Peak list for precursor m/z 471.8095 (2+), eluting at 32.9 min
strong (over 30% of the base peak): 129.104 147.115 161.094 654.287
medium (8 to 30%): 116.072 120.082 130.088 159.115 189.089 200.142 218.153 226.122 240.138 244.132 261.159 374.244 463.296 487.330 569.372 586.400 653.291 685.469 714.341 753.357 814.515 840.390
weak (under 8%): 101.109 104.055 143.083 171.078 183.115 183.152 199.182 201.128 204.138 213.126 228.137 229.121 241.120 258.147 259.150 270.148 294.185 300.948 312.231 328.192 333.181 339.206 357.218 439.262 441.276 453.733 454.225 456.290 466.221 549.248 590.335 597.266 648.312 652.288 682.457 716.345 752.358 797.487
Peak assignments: [(147.12, "y1"), (261.16, "y2"), (374.24, "y3"), (487.33, "y4"), (586.40, "y5"), (685.47, "y6"), (814.52, "y7"), (258.15, "b2"), (357.22, "b3"), (456.29, "b4"), (569.37, "b5"), (682.46, "b6"), (129.10, "y1-H2O"), (130.09, "y1-NH3"), (244.13, "y2-NH3"), (797.49, "y7-NH3"), (240.14, "b2-H2O"), (241.12, "b2-NH3"), (339.21, "b3-H2O"), (439.26, "b4-NH3"), (101.11, "a1"), (463.30, "p-NH3 2+"), (312.23, "int VVL"), (328.19, "int EVV"), (441.28, "int EVVL")]
Ranking:
#1 KEVVLLNK (near certain)
Modifications: none; Chemical formula: C43H79N11O12; Precursor mass error: +14.3 ppm; Share of listed intensity explained: 50%; Backbone bonds with an ion: 7 of 7; Stretches of unproven order: none

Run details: Enzyme used for proteolysis: trypsin. The peptide ions were fragmented by HCD; the mass spectrometer was Q Exactive HF-X.